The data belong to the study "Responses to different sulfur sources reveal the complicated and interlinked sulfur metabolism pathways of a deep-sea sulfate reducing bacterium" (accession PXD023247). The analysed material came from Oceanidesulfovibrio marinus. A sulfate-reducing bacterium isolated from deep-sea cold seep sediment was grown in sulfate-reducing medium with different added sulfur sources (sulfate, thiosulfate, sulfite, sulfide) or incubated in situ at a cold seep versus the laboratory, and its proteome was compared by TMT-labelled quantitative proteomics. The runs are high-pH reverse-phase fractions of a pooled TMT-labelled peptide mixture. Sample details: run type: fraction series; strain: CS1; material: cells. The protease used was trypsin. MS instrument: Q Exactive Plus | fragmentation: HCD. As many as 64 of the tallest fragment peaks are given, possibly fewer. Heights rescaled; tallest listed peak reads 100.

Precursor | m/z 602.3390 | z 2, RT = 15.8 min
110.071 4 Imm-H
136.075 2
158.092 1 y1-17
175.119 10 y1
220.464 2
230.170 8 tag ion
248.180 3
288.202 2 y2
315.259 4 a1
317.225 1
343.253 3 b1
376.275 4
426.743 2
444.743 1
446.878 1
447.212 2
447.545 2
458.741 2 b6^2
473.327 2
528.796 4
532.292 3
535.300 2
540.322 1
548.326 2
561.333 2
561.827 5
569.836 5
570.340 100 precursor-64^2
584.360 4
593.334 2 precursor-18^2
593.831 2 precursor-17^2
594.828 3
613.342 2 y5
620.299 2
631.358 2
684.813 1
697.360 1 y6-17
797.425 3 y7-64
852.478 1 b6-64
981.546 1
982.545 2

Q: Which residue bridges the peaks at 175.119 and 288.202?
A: Here the gap is 113.083, a match for leucine or isoleucine (L/I) with its residue mass of 113.084.

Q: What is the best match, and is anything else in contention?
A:
1. [+229.1629]-LM[+15.9949]TTSHIR (confidence 0.99)

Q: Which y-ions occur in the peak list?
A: y1, y2 and y5.

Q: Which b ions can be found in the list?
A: b1 and b6.

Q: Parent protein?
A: Dissimilatory-type sulfite reductase subunit beta (dsrB, A0A6P1ZKV4), residues 72 to 79.

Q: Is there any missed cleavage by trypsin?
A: No missed sites.